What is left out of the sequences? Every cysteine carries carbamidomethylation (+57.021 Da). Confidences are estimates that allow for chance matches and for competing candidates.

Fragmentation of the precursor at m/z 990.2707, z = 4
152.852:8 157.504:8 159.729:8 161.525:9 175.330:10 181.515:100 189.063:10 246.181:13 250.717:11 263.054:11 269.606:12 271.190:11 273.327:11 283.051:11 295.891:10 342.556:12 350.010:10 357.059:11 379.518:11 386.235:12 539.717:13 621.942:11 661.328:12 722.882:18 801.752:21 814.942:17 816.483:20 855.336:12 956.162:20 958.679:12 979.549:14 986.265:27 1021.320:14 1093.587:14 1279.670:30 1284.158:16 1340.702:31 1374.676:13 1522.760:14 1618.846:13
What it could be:
#1 VKGVDVHPTEPWVLANLYNGNVYIWNYLDQTLVK (60%)
Precursor neutral mass: 3957.054 Da
Peak assignments: 246.18 (y2), 722.88 (b13 2+), 801.75 (b22 3+), 814.94 (b15 2+), 816.48 (y7), 979.55 (y8), 1093.59 (y9), 1279.67 (y10)

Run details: Sample from Chlamydomonas reinhardtii. Experimental condition: strain: CC-4422 (dhc1b-3, mt+); genotype: dhc1b-3 temperature-sensitive dynein-2 heavy chain mutant; material: cilia; treatment: 34 °C for 10 hours, in situ DSSO cross-linking; medium: Tris-acetate-phosphate (TAP); extract: DSSO cross-linked peptides, size exclusion chromatography fraction; fraction: SEC B2. Digest: trypsin. Measurements were performed with Orbitrap Eclipse as the instrument.